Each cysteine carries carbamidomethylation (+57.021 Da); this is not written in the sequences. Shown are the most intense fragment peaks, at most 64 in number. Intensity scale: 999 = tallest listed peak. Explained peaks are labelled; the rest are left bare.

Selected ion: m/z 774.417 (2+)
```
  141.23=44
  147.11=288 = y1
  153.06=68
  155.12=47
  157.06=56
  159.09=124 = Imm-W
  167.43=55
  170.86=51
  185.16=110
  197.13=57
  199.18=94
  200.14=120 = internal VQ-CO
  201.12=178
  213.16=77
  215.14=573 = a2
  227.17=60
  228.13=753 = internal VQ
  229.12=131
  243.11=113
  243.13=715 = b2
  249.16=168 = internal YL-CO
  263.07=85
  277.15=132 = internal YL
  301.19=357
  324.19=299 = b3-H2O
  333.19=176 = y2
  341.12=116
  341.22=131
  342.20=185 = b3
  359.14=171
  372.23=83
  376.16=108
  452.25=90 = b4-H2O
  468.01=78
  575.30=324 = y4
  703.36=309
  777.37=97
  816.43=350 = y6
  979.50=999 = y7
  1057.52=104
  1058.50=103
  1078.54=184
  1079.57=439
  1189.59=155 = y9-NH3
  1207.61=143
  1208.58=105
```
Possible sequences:
* ELVQVYLQNQWK (confidence 0.99)
PTMs: none
Calculated mass: 1546.8144 Da
Share of listed intensity explained: 59%
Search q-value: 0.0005

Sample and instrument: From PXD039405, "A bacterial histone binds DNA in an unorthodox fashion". Sample details: organism: Bdellovibrio bacteriovorus; material: cells; extract: whole cell extract; method: Q Exactive, HCD, 120 min gradient. The protein sample was treated with trypsin for digestion. Fragmented using HCD.